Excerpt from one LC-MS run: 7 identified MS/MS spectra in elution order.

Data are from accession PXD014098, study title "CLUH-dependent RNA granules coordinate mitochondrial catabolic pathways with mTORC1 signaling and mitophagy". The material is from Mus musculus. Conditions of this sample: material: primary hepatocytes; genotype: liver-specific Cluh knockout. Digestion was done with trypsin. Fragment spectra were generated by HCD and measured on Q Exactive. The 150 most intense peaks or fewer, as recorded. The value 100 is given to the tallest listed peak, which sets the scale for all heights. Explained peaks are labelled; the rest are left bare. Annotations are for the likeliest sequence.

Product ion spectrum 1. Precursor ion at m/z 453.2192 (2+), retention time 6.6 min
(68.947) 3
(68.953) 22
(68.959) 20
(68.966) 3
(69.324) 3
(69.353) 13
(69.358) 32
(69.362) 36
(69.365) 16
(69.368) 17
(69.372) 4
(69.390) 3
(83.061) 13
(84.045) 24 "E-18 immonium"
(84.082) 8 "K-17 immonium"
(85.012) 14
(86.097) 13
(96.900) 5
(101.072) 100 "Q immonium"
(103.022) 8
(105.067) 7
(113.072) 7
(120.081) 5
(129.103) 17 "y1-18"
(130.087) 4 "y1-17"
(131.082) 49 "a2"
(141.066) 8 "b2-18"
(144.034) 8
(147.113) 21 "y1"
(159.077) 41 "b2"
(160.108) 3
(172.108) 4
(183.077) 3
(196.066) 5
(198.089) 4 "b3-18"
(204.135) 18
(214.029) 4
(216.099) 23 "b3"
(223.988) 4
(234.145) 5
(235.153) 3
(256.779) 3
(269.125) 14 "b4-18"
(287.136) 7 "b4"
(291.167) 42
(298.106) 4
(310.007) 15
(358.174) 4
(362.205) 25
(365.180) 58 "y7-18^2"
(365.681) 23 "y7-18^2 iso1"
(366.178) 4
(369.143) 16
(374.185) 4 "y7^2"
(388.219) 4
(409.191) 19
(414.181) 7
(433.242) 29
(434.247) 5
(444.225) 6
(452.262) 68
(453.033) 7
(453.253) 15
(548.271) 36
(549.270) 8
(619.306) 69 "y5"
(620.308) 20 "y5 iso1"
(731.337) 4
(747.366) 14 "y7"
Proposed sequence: SAGASEQQK
Probability: 85%
Not ruled out: other - 15%
Matched intensity: 45%
Organism: Mus musculus

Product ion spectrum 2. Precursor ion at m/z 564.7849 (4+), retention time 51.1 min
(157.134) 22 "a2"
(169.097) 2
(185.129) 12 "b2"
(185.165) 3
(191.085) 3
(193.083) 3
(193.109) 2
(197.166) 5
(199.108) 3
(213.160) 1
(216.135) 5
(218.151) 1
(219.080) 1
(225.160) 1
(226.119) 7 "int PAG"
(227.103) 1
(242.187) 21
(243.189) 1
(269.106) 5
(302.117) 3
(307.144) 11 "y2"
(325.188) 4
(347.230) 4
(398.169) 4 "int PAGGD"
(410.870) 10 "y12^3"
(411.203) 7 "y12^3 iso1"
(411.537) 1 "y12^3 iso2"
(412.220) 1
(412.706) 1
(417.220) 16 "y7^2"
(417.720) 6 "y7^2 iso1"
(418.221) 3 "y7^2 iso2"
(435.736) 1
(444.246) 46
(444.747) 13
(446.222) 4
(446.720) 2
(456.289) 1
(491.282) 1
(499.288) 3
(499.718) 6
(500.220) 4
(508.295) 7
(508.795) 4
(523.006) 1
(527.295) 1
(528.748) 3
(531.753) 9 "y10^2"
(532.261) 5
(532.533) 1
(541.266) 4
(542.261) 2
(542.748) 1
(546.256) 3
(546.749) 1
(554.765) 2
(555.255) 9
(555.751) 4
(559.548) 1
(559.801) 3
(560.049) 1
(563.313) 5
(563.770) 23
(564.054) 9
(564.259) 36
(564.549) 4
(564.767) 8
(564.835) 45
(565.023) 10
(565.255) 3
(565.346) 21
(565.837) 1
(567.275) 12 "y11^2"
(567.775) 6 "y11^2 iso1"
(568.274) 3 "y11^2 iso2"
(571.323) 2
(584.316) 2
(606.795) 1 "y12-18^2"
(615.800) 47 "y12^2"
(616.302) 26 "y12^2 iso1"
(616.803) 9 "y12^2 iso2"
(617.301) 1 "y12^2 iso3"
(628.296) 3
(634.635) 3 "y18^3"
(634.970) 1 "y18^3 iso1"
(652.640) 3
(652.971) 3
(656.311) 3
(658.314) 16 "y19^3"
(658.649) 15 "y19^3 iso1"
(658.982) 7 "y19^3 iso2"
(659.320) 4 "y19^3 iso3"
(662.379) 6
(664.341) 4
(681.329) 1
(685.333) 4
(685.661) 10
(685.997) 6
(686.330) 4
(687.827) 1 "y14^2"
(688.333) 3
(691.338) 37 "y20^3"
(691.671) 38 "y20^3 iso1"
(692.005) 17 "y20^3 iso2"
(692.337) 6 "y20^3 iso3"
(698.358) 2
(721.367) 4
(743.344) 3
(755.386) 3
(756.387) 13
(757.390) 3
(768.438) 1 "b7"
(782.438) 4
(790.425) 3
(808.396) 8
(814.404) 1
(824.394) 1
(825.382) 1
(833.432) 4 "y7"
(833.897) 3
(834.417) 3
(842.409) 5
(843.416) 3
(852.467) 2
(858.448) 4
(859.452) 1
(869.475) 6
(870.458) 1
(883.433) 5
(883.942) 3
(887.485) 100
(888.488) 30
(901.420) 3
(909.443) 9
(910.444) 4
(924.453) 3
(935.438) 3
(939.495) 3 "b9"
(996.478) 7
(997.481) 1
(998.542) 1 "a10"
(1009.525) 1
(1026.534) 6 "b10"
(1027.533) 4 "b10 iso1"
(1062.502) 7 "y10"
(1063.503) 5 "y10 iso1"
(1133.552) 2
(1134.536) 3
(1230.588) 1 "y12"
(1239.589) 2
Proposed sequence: ALVARQENGSPAGGDARGLEC(+57.02)K
Probability: 99%
Matched intensity: 36%
Organism: Mus musculus
Probably mixed in: LKPQVSESKL/2 at m/z 564.84, with b2 242.187, y3 347.230, b7 782.438, b8 869.475, y8 887.485

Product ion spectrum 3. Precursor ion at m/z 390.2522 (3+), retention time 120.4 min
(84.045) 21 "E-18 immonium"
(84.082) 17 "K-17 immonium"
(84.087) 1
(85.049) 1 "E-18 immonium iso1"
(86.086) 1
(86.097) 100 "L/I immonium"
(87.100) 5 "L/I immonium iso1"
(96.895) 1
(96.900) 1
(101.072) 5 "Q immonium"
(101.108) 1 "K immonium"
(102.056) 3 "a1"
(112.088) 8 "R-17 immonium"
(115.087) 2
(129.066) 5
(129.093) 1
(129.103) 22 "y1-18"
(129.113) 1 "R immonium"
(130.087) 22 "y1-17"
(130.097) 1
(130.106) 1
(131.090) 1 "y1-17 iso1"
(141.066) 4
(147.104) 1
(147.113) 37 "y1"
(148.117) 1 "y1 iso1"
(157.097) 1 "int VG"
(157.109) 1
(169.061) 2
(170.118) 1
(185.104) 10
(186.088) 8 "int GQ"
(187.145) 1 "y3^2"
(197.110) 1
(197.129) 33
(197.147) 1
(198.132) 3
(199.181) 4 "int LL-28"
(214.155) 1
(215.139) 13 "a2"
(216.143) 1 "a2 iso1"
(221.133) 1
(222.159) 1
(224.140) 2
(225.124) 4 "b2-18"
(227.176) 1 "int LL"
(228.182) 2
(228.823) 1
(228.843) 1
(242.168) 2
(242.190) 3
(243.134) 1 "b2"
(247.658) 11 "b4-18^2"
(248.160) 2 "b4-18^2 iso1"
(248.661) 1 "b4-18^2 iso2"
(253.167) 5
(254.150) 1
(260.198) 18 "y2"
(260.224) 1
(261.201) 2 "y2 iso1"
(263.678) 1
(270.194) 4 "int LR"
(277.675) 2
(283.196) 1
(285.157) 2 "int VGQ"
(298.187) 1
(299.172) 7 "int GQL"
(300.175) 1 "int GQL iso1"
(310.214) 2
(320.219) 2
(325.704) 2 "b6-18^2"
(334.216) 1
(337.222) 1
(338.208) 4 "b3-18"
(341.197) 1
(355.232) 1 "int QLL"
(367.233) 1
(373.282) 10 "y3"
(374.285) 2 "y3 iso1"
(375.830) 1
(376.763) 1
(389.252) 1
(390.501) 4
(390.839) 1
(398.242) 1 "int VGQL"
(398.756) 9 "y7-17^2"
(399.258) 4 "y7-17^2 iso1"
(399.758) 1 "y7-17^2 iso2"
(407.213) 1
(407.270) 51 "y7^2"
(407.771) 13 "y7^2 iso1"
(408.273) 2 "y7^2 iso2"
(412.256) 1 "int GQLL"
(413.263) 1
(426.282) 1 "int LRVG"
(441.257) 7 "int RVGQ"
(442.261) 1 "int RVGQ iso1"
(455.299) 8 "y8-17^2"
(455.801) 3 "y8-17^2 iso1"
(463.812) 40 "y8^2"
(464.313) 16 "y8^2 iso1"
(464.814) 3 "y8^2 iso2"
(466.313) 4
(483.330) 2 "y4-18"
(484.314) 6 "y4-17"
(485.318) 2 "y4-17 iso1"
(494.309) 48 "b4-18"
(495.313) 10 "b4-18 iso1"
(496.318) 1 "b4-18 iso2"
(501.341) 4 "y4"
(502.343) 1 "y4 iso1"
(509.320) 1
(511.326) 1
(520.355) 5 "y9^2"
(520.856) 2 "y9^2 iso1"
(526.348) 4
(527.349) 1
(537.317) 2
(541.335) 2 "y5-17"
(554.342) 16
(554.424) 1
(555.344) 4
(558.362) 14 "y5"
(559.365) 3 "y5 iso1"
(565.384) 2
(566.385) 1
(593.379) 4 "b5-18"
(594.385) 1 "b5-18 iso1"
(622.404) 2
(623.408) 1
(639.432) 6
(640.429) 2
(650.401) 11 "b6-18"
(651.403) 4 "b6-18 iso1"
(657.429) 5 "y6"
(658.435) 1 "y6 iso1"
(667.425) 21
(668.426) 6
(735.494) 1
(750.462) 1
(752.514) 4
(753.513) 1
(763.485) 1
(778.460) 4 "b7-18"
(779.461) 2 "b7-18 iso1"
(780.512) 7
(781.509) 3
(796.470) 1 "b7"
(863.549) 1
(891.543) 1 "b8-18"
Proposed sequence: ELLRVGQLLK
Probability: 99%
Matched intensity: 76%
Organism: Mus musculus

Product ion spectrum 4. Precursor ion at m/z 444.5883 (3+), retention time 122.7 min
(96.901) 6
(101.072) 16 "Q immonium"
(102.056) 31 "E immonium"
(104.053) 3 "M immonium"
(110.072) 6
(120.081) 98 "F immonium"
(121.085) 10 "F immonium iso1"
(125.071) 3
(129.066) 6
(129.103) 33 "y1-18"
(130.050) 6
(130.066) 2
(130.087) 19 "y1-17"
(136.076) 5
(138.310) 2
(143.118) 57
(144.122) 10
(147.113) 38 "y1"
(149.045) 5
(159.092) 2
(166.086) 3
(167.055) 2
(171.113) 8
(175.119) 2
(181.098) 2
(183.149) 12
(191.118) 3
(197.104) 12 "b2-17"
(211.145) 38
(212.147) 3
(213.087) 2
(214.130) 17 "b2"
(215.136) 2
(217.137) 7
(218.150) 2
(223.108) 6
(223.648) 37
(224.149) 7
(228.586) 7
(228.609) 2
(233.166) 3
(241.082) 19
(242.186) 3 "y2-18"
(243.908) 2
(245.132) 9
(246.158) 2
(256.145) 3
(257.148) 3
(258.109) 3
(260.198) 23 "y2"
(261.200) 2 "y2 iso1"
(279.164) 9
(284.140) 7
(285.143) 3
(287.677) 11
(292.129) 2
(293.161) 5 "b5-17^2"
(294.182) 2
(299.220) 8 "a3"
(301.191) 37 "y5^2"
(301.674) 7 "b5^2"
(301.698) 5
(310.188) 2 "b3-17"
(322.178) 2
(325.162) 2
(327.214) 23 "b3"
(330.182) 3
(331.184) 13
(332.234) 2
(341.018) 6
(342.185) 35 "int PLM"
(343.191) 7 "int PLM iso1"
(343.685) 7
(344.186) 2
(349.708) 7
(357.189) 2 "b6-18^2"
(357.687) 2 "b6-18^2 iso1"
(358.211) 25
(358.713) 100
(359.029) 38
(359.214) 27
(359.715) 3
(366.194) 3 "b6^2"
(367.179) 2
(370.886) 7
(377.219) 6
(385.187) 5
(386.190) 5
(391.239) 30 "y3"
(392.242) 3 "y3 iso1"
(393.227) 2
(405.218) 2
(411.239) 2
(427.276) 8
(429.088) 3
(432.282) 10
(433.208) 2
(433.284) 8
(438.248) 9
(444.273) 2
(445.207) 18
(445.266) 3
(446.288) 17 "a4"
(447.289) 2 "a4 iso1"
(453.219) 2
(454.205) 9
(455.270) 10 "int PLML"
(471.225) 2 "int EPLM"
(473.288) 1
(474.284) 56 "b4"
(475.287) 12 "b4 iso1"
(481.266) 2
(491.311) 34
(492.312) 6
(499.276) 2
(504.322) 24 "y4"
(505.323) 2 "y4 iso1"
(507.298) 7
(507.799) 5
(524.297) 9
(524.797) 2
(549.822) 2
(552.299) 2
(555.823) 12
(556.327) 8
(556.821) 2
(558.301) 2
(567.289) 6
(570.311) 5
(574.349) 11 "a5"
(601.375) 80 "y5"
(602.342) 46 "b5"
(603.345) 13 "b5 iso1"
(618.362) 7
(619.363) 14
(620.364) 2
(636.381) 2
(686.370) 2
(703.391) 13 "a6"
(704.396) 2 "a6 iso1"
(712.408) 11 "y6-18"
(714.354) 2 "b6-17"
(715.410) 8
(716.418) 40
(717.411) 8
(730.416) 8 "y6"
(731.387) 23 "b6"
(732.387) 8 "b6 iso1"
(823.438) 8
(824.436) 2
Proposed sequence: GRLFQEPLMLK
Probability: 99%
Matched intensity: 48%
Organism: Mus musculus

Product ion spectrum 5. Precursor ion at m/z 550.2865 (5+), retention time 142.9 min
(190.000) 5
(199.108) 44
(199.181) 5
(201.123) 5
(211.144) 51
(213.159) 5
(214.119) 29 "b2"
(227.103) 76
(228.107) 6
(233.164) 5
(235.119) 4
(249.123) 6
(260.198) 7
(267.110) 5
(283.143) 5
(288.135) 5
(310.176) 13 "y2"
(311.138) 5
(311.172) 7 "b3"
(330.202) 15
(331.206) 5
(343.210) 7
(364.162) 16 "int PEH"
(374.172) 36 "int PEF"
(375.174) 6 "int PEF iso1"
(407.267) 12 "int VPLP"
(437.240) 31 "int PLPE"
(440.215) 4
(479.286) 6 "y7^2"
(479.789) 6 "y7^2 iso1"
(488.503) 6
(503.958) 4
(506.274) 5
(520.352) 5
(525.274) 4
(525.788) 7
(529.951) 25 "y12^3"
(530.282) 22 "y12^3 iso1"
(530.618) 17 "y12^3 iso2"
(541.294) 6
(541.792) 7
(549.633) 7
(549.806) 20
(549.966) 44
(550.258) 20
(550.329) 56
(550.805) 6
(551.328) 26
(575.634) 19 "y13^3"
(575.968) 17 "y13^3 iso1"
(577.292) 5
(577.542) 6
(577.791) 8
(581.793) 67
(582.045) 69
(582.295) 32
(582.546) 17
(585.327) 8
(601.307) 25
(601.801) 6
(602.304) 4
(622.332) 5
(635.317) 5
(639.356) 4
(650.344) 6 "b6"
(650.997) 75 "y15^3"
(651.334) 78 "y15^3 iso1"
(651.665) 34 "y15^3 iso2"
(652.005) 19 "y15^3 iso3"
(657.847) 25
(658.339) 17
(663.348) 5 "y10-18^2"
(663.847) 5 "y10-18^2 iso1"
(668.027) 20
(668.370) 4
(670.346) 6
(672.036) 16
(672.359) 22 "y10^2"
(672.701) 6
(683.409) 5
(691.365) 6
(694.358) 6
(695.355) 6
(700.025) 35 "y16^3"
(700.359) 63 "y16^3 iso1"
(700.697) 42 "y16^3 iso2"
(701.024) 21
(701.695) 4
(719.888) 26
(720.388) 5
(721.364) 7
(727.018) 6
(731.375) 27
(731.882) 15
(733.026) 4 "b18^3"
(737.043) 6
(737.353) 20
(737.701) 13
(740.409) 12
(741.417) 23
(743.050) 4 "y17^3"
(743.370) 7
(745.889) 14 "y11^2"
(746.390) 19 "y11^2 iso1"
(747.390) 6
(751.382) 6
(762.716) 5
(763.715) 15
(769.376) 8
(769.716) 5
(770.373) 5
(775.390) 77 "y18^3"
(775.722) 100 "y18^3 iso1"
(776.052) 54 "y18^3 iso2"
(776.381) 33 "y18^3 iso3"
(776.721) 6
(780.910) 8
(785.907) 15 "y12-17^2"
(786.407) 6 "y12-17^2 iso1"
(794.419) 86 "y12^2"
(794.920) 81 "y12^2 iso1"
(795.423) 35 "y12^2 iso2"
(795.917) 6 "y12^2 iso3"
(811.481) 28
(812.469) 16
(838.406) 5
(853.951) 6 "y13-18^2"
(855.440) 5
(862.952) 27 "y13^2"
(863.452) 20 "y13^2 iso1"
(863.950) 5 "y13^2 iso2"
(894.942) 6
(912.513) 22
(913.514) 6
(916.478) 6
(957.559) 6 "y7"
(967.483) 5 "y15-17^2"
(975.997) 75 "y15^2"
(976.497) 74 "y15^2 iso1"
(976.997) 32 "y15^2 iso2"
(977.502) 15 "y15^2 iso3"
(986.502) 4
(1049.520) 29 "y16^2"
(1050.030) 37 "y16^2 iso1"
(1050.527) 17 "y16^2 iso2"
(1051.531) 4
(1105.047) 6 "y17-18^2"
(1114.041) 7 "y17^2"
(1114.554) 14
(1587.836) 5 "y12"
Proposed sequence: NVPLPEFPEHPFQEEHLRQLYK
Probability: 99%
Matched intensity: 55%
Organism: Mus musculus

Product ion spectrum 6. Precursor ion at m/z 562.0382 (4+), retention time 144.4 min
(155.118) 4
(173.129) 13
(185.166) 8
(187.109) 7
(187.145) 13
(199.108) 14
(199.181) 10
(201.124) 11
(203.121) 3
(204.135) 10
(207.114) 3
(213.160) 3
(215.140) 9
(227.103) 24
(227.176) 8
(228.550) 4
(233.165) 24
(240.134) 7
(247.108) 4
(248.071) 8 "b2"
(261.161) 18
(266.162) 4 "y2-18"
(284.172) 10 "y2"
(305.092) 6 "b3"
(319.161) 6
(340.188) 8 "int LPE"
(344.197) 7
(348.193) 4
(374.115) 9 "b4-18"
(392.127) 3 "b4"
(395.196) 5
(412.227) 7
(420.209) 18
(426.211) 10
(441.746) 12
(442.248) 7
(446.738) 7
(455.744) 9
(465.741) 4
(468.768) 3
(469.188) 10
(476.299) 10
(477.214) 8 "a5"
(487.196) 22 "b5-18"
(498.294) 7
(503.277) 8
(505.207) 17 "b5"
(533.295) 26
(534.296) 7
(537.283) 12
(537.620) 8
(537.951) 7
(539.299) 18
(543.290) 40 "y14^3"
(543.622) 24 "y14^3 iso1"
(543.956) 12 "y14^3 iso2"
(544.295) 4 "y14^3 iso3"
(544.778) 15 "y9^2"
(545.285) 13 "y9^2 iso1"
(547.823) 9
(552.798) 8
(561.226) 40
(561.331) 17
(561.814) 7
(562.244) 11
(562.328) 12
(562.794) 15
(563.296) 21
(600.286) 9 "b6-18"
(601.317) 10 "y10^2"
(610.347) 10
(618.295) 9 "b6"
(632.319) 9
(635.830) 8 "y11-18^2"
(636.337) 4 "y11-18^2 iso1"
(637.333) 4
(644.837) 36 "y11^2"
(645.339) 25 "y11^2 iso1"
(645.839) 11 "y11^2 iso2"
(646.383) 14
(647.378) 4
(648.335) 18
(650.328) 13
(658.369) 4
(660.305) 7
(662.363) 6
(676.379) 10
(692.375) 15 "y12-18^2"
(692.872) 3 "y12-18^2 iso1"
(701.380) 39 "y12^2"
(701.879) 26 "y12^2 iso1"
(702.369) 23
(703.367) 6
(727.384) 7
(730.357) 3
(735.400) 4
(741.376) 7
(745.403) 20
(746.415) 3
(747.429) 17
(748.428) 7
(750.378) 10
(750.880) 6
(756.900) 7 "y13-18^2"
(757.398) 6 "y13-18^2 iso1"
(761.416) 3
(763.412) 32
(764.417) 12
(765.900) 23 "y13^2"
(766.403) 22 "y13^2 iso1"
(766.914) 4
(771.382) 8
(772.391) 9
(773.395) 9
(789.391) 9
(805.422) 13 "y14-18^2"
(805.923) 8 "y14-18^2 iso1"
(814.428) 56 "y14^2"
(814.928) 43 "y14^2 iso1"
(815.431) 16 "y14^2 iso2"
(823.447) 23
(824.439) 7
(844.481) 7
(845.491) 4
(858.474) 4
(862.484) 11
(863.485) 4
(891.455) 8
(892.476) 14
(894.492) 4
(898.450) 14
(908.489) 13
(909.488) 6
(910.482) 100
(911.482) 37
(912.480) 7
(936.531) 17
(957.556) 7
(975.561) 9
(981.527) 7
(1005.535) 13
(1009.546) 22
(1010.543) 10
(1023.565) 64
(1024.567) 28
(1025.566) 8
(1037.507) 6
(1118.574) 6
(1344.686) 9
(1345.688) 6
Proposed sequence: SC(+57.02)GSLLPELSLAERTEFAHK
Probability: 99%
Matched intensity: 31%
Organism: Mus musculus

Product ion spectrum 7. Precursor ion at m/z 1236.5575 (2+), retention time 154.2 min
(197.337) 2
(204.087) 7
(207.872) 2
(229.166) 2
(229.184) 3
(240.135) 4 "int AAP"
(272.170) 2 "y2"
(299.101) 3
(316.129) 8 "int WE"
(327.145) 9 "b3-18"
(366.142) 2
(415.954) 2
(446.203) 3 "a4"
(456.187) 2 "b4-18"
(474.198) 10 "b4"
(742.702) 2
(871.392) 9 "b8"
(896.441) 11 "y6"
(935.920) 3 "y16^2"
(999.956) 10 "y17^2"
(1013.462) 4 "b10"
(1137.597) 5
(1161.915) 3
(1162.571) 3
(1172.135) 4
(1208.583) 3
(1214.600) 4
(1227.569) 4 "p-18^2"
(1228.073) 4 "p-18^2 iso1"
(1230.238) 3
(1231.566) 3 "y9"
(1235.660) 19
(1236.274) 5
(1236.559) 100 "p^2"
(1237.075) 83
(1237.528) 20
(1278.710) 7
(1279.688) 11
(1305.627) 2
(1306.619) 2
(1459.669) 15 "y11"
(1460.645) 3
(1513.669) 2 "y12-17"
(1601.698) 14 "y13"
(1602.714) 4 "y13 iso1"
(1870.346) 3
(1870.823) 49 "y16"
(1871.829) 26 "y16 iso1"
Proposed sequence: GTWEKPGDAAPMGYDFWYQPR
Probability: 90%
Matched intensity: 59%
Organism: Mus musculus